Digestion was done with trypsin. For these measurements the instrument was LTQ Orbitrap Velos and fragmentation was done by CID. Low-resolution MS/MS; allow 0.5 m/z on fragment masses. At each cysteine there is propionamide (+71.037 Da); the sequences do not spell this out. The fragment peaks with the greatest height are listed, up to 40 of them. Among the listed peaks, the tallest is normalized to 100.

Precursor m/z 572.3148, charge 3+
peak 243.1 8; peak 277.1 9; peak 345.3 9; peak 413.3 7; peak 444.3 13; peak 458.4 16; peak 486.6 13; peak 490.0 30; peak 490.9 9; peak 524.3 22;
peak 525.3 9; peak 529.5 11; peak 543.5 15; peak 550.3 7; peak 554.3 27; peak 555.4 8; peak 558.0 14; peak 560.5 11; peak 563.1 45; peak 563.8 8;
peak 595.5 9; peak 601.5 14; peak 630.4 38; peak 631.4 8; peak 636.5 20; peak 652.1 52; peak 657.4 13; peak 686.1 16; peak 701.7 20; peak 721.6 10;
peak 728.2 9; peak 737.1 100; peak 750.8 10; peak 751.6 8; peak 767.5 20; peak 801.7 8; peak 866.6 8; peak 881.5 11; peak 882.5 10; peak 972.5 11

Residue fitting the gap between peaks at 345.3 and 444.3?
They sit 99.0 apart, and that matches valine (V) (residue mass 99.1).

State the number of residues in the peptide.
Its length is 17 residues.

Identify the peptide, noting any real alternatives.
{"IEAVTSGKDALGEVAVR": "near certain, 99%"}

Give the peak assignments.
b2	243.1
y3	345.3
b4	413.3
y4	444.3
y10²⁺	529.5
b11²⁺	543.5
y11²⁺	558.0
b12-H2O²⁺	563.1
y12²⁺ or b6	601.5
y6	630.4
y6 isotope	631.4
b13²⁺	636.5
y13²⁺	652.1
b14²⁺	686.1
y14²⁺	701.7
b15²⁺	721.6
y15²⁺	737.1
y16²⁺	801.7
b10	972.5

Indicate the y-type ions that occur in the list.
y3, y4, y6, y10, y11, y13, y14, y15 and y16.

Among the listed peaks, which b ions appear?
b2, b4, b10, b11, b13, b14 and b15.